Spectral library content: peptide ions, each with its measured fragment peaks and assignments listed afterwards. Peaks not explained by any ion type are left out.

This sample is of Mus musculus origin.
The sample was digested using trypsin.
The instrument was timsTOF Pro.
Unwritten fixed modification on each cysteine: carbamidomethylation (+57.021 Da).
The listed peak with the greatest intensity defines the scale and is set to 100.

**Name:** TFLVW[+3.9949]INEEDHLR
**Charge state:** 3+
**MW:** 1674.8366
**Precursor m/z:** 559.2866
peak  mz  Abund  label
1  221.130  12  a2
2  249.122  11  b2
3  290.148  6  int VW[+3.9949]
4  304.163  4  int W[+3.9949]I
5  344.200  4  b3-H2O
6  362.209  11  b3
7  403.235  7  int LVW[+3.9949]
8  425.260  9  y3
9  461.278  4  b4
10  522.284  3  y4-H2O
11  651.313  3  y5-H2O
12  669.325  35  y5
13  781.340  2  y6-NH3
14  787.897  6  y12 2+
15  798.372  26  y6
16  895.382  8  y7-NH3
17  912.414  100  y7
18  1025.499  69  y8
19  1197.582  3  y9-H2O
20  1215.573  60  y9
21  1314.650  70  y10
22  1409.716  7  y11-H2O
23  1427.730  55  y11
Match confidence: 0.90

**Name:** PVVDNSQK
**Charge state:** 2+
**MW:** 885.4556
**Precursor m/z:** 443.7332
peak  mz  Abund  label
1  317.112  2  int DNS
2  411.225  5  b4
3  416.179  4  int VDNS
4  476.249  10  y4
5  574.251  8  y5-NH3
6  591.271  21  y5
7  672.318  7  y6-H2O
8  690.340  100  y6
9  740.366  6  b7
10  772.388  10  y7-NH3
11  789.411  71  y7
12  886.462  22  precursor
Match confidence: 0.98

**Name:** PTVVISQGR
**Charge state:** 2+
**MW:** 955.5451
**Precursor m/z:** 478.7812
peak  mz  Abund  label
1  280.166  7  b3-H2O
2  298.176  8  b3
3  343.172  3  y3-NH3
4  360.202  2  y3
5  369.249  4  a4
6  397.245  10  b4
7  430.203  4  y4-NH3
8  447.232  32  y4
9  510.327  2  b5
10  542.305  1  y5-H2O
11  543.289  5  y5-NH3
12  560.315  71  y5
13  642.355  3  y6-NH3
14  659.383  96  y6
15  758.452  100  y7
16  841.489  8  y8-H2O
17  842.480  2  y8-NH3
18  859.499  85  y8
19  956.548  20  precursor
Match confidence: 0.99

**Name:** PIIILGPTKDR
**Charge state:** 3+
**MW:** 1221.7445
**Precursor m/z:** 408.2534
peak  mz  Abund  label
1  324.230  15  b3
2  328.176  8  y6-H2O 2+
3  337.187  13  y6 2+
4  381.250  4  int ILGP
5  393.726  5  y7 2+
6  401.218  7  y3-NH3
7  418.240  12  y3
8  437.314  4  b4
9  506.807  4  y9 2+
10  519.286  41  y4
11  599.322  13  y5-NH3
12  616.341  21  y5
13  673.363  100  y6
14  769.409  6  y7-NH3
15  786.441  79  y7
16  899.528  30  y8
Match confidence: 0.99